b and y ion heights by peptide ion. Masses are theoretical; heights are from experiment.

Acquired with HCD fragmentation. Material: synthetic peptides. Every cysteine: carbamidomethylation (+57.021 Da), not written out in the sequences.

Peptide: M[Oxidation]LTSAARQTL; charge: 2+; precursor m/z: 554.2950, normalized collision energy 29
132.102 ; intensité 40 y1
261.127 ; intensité 729 b2
362.174 ; intensité 210 b3
424.235 ; intensité 30 y8++
438.224 ; intensité 50 b8++
449.206 ; intensité 10 b4
488.748 ; intensité 80 b9++
517.309 ; intensité 90 y4
520.244 ; intensité 10 b5
588.346 ; intensité 210 y5
659.383 ; intensité 200 y6
746.416 ; intensité 599 y7
847.463 ; intensité 999 y8
875.440 ; intensité 30 b8
960.547 ; intensité 90 y9
976.488 ; intensité 10 b9

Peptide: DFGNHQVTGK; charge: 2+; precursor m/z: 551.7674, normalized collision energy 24
147.113 ; intensité 70 y1
204.134 ; intensité 210 y2
263.103 ; intensité 140 b2
305.182 ; intensité 260 y3
320.124 ; intensité 40 b3
335.188 ; intensité 20 y6++
392.209 ; intensité 70 y7++
404.250 ; intensité 80 y4
420.720 ; intensité 500 y8++
434.167 ; intensité 40 b4
478.715 ; intensité 10 b9++
494.254 ; intensité 999 y9++
532.309 ; intensité 110 y5
571.226 ; intensité 80 b5
669.368 ; intensité 150 y6
699.284 ; intensité 90 b6
783.411 ; intensité 40 y7
798.353 ; intensité 180 b7
840.432 ; intensité 240 y8
899.401 ; intensité 110 b8
956.422 ; intensité 60 b9

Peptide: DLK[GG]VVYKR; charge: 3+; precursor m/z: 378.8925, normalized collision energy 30
175.119 ; intensité 440 y1
229.118 ; intensité 100 b2
233.642 ; intensité 50 y3++
236.132 ; intensité 30 b3++
283.176 ; intensité 60 y4++
303.214 ; intensité 210 y2
332.711 ; intensité 130 y5++
335.200 ; intensité 20 b5++
453.780 ; intensité 390 y6++
466.277 ; intensité 779 y3
471.256 ; intensité 160 b3
510.322 ; intensité 40 y7++
565.346 ; intensité 999 y4
570.325 ; intensité 40 b4
664.414 ; intensité 629 y5

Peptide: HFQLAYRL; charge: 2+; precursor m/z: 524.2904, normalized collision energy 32
132.102 ; intensité 20 y1
285.135 ; intensité 639 b2
288.203 ; intensité 20 y2
413.193 ; intensité 70 b3
451.266 ; intensité 40 y3
458.743 ; intensité 80 b7++
522.303 ; intensité 220 y4
526.277 ; intensité 40 b4
597.314 ; intensité 50 b5
635.388 ; intensité 310 y5
763.446 ; intensité 999 y6
910.515 ; intensité 979 y7

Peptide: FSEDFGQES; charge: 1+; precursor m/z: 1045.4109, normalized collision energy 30
106.050 ; intensité 100 y1
235.108 ; intensité 649 b2
364.150 ; intensité 150 b3
420.173 ; intensité 80 y4
479.177 ; intensité 999 b4
567.241 ; intensité 130 y5
626.246 ; intensité 200 b5
811.326 ; intensité 210 b7
940.368 ; intensité 130 b8

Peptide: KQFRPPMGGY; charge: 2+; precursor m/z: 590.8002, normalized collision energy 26
182.081 ; intensité 330 y1
239.103 ; intensité 130 y2
257.161 ; intensité 80 b2
296.124 ; intensité 390 y3
404.229 ; intensité 50 b3
427.165 ; intensité 80 y4
443.242 ; intensité 130 b7++
471.753 ; intensité 80 b8++
500.263 ; intensité 150 b9++
526.753 ; intensité 110 y9++
560.330 ; intensité 250 b4
621.270 ; intensité 350 y6
777.371 ; intensité 130 y7
885.476 ; intensité 100 b7
924.440 ; intensité 859 y8
942.498 ; intensité 60 b8
999.519 ; intensité 90 b9
1052.498 ; intensité 999 y9

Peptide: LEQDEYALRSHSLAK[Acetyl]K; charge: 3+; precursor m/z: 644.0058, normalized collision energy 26
147.113 ; intensité 40 y1
243.134 ; intensité 310 b2
317.218 ; intensité 40 y2
371.193 ; intensité 40 b3
388.255 ; intensité 10 y3
484.785 ; intensité 50 y8++
501.340 ; intensité 10 y4
541.327 ; intensité 40 y9++
576.846 ; intensité 90 y10++
588.372 ; intensité 50 y5
658.378 ; intensité 150 y11++
715.339 ; intensité 20 b12++
722.899 ; intensité 160 y12++
780.412 ; intensité 430 y13++
844.442 ; intensité 999 y14++
892.452 ; intensité 40 b15++
908.963 ; intensité 280 y15++

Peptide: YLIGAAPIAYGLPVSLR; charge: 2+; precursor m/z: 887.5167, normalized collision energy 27
175.119 ; intensité 10 y1
277.155 ; intensité 190 b2
375.235 ; intensité 20 y3
390.239 ; intensité 30 b3
447.260 ; intensité 20 b4
518.297 ; intensité 80 b5
571.356 ; intensité 150 y5
589.334 ; intensité 140 b6
593.353 ; intensité 130 y11++
628.872 ; intensité 40 y12++
684.440 ; intensité 20 y6
686.387 ; intensité 20 b7
741.462 ; intensité 140 y7
749.443 ; intensité 60 y15++
799.471 ; intensité 20 b8
870.508 ; intensité 20 b9
904.525 ; intensité 110 y8
975.562 ; intensité 140 y9
1088.646 ; intensité 30 y10
1090.593 ; intensité 10 b11
1185.699 ; intensité 999 y11
1256.736 ; intensité 210 y12
1327.773 ; intensité 50 y13
1384.795 ; intensité 180 y14
1497.879 ; intensité 50 y15